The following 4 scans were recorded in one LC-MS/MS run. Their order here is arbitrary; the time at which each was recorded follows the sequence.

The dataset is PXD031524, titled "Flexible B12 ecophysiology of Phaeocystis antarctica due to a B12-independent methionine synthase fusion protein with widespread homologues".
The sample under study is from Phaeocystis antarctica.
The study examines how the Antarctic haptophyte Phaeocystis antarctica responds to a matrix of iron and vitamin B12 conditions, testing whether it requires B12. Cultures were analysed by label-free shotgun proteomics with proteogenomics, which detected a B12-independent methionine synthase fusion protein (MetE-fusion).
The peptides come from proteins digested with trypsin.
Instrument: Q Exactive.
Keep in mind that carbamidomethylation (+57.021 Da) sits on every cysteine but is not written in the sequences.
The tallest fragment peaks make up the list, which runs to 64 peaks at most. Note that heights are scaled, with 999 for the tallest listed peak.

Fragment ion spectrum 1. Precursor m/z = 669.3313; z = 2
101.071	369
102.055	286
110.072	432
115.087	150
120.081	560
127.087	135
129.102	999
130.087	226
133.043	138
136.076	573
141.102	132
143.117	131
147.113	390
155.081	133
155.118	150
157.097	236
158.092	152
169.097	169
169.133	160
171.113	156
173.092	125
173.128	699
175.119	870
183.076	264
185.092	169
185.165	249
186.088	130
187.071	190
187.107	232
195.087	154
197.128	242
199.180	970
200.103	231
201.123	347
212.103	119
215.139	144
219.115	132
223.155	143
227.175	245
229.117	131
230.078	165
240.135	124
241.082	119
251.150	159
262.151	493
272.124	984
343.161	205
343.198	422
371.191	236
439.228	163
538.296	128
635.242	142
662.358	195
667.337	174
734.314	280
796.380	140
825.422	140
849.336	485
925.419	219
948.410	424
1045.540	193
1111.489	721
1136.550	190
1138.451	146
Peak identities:
ion	m/z
y1	175.12
y3	439.23
y4	538.30
y5	667.34
y6	796.38
y7	925.42
y9	1111.49
b2	227.18
y1-NH3	158.09
a2	199.18
imm(E)	102.06
imm(Y)	136.08
Leading candidate: LLGEEEEVTYR
Probability: 99%
RT (min): 43.6

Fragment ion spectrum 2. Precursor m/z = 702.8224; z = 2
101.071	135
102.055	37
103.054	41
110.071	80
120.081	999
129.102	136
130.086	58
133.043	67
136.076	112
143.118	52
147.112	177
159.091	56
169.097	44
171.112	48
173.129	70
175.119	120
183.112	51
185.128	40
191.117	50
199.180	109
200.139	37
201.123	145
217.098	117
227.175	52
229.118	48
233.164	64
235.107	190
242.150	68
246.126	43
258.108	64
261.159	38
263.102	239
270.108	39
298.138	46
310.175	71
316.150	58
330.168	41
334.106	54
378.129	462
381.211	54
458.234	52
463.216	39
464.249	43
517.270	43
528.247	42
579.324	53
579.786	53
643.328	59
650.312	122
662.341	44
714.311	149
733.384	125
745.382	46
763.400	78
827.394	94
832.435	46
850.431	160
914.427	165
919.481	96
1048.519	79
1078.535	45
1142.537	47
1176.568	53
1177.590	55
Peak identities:
ion	m/z
y1	147.11
y2	310.18
y3	381.21
y4	528.25
y6	714.31
y7	827.39
y8	914.43
y10	1142.54
b2	263.10
b3	378.13
y1-H2O	129.10
y1-NH3	130.09
y4-CH4SO	464.25
y6-CH4SO	650.31
y7-CH4SO	763.40
y8-CH4SO	850.43
y10-CH4SO	1078.54
a2	235.11
int(LG-CO)	143.12
int(LG)	171.11
int(LS-CO)	173.13
int(LS-H2O)	183.11
int(LS)	201.12
int(DL)	229.12
int(DLS-H2O)	298.14
int(DLS)	316.15
int(GEM(ox))	334.11
imm(E)	102.06
imm(F)	120.08
imm(Y)	136.08
Leading candidate: FDDLSLGEM(ox)AYK
Probability: 99%
RT (min): 55.9

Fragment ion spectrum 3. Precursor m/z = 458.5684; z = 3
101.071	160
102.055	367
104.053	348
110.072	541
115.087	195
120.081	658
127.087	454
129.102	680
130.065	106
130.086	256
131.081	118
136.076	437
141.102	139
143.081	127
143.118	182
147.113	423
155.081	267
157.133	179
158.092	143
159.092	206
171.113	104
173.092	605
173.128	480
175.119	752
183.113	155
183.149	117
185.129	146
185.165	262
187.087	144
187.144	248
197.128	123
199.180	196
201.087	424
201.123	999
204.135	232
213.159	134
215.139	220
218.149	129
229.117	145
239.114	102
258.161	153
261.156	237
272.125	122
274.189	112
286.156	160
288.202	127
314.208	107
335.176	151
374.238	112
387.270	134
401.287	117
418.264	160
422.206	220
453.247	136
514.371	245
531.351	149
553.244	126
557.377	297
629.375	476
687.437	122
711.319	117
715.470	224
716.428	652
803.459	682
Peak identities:
ion	m/z
y1	147.11
y2	204.14
y3	335.18
y4	422.21
y5	553.24
y7	711.32
b2	215.14
b4	453.25
y1-H2O	129.10
y1-NH3	130.09
b2-H2O	197.13
a2	187.14
imm(M)	104.05
imm(H)	110.07
Leading candidate: TLHTPLSAMSMGK
Probability: 99%
RT (min): 52.5

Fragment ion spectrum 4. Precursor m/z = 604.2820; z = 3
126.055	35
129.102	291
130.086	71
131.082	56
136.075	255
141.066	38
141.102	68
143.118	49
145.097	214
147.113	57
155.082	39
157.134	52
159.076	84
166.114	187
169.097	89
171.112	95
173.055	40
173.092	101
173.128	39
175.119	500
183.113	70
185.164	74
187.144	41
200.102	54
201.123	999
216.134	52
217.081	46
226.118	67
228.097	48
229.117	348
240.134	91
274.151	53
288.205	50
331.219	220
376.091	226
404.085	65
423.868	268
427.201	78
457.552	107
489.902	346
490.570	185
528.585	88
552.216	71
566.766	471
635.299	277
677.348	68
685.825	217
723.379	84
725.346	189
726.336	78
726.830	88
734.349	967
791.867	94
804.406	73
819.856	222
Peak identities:
ion	m/z
y1	175.12
y2	331.22
y2++	166.11
y4++	274.15
y10++	566.77
y11++	635.30
y12++	685.83
y13++	734.35
y13+++	489.90
y14++	791.87
b2	229.12
y13-H2O++	725.35
a2	201.12
int(TD)	217.08
Leading candidate: DLDPTHAEAANETDRR
Probability: 99%
RT (min): 24.7